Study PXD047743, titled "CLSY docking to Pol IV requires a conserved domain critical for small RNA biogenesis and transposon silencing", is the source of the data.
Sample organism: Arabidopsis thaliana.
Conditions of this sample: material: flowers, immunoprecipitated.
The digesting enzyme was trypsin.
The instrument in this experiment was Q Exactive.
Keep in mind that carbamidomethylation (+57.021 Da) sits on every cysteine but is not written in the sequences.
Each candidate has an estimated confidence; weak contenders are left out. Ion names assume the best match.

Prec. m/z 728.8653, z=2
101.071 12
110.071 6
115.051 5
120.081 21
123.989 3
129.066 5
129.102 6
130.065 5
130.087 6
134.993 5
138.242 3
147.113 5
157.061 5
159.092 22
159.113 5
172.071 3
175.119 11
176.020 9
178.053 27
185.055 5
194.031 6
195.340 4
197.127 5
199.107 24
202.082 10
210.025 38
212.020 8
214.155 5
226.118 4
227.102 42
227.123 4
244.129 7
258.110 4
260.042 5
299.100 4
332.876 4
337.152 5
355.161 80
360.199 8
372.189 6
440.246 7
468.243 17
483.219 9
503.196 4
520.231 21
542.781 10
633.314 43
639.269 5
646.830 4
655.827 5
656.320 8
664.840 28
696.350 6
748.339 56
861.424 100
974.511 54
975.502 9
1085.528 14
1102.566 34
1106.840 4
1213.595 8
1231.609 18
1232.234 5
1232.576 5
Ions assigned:
175.119	y1
360.199	y3
520.231	y4
633.314	y5
748.339	y6
861.424	y7
974.511	y8
1102.566	y9
1231.609	y10
664.840	y11++
129.066	b2
226.118	b3
355.161	b4
483.219	b5
1085.528	y9-NH3
542.781	y9-H2O++
1213.595	y10-H2O
655.827	y11-H2O++
656.320	y11-NH3++
337.152	b4-H2O
101.071	a2
199.107	PE-CO internal
227.102	PE internal
258.110	EQ internal
468.243	PEQI internal
Match: GAPEQILDLCNAR
Certainty: 99%
Matched intensity: 68% | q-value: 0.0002 | Residues whose order the peaks leave open: G1-A2, N11-A12